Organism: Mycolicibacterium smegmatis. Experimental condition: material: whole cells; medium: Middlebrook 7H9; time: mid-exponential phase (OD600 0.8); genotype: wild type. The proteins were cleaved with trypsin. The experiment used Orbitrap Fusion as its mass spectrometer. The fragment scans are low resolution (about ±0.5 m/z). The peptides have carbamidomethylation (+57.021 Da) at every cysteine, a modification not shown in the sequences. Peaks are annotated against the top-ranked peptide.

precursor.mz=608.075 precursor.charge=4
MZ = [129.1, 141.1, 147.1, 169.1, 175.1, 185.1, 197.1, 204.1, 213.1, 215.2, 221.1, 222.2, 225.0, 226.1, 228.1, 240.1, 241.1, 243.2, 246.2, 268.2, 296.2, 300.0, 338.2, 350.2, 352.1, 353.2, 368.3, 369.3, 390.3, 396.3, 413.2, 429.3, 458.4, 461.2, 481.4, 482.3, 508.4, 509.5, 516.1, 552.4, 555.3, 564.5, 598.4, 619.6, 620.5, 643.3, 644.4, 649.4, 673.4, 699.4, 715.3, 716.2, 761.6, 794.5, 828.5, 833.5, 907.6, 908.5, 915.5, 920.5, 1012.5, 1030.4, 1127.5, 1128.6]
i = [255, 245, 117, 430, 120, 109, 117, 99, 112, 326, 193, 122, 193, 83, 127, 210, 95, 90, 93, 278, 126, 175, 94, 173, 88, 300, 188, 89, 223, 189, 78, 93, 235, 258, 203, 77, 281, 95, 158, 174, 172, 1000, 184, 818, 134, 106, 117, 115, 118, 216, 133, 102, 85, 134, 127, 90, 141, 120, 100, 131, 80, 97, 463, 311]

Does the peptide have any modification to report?
No, none to report.

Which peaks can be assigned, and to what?
| m/z | ion |
|---|---|
| 175.1 | y1 |
| 215.2 | a2 |
| 243.2 | b2 |
| 338.2 | b3-H2O |
| 350.2 | y7 2+ |
| 390.3 | y4 |
| 413.2 | y12-H2O 3+ |
| 458.4 | y9 2+ |
| 461.2 | y5 |
| 555.3 | b5 |
| 564.5 | y11 2+ |
| 598.4 | y6 |
| 699.4 | y7 |
| 794.5 | b8 |
| 907.6 | b9 |
| 915.5 | y9 |
| 1030.4 | y10 |
| 1127.5 | y11 |
| 1128.6 | y11 13C |

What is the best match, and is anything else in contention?
EILAKPAALPAVQPDTDTHASAGR (confidence 99%)

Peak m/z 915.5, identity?
m/z: 915.5 | Ion: y9 | Description: the last 9 residues (TDTHASAGR), charge 1+